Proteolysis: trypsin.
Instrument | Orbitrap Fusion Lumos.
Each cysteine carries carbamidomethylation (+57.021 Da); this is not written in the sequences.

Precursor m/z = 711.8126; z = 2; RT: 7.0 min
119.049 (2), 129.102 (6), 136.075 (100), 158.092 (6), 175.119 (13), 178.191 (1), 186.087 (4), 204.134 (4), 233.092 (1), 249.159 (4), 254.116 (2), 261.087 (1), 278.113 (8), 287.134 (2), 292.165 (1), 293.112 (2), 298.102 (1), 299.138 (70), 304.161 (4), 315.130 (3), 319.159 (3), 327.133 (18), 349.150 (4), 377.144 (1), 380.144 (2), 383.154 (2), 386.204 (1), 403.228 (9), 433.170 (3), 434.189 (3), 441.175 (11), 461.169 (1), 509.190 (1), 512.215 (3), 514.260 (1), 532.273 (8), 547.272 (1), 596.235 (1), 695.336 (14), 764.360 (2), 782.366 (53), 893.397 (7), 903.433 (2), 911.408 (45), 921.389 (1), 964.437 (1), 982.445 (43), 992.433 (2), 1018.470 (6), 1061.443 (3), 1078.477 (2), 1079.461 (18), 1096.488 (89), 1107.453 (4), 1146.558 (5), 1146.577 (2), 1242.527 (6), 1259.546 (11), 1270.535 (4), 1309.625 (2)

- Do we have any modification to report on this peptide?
  Modifications to report: none.

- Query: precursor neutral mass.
  Applying (m/z − 1.00728) × 2 yields 1421.611 Da.

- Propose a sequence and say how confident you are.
  YYNAESYEVER [0.99]

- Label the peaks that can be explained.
  175.119 y_1
304.161 y_2
403.228 y_3
532.273 y_4
695.336 y_5
782.366 y_6
911.408 y_7
982.445 y_8
1096.488 y_9
1259.546 y_10
327.133 b_2
441.175 b_3
512.215 b_4
158.092 y_1-17
287.134 y_2-17
386.204 y_3-17
514.260 y_4-18
764.360 y_6-18
893.397 y_7-18
964.437 y_8-18
1078.477 y_9-18
1079.461 y_9-17
1242.527 y_10-17
299.138 a_2
186.087 internal-NA
278.113 internal-YN
293.112 internal-YE
315.130 internal-NAE
349.150 internal-YNA
380.144 internal-ESY
509.190 internal-ESYE
136.075 immonium Y

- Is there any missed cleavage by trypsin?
  No, none.